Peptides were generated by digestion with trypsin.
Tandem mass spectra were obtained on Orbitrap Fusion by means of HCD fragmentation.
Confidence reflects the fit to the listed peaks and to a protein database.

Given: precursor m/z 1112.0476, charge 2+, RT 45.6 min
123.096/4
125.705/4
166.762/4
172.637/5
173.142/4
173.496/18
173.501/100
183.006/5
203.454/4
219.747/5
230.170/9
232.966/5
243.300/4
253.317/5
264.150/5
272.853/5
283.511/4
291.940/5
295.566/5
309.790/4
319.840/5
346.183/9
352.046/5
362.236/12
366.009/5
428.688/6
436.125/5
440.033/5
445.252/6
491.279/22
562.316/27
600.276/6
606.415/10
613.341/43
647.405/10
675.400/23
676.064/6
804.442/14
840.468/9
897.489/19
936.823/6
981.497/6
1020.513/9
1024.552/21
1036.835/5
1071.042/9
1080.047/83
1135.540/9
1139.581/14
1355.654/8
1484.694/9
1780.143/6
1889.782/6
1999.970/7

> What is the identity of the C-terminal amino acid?
Arginine [R].

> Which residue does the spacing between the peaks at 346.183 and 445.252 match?
Measured gap 99.069 versus residue mass 99.068: a match to valine (V).

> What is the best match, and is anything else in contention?
#1 (tmtpro)-GEAIETDDTM(ox)GGIPAVNGR: almost certain, 99%

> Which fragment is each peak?
346.18 is y3, 362.24 is b1, 445.25 is y4, 491.28 is b2, 562.32 is b3, 613.34 is y6, 647.41 is a4, 675.40 is b4, 804.44 is b5, 840.47 is y9, 1020.51 is b7, 1024.55 is y11-CH4SO, 1080.05 is precursor-CH4SO^2, 1135.54 is b8, 1139.58 is y12-CH4SO, 1355.65 is y14-CH4SO, 1484.69 is y15-CH4SO

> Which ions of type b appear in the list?
b1, b2, b3, b4, b5, b7 and b8.

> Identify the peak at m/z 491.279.
The m/z 491.279 peak is b2, meaning the first 2 residues (GE), charge 1+.

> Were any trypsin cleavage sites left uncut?
Missed cleavages: none.

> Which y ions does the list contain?
y3, y4, y6 and y9.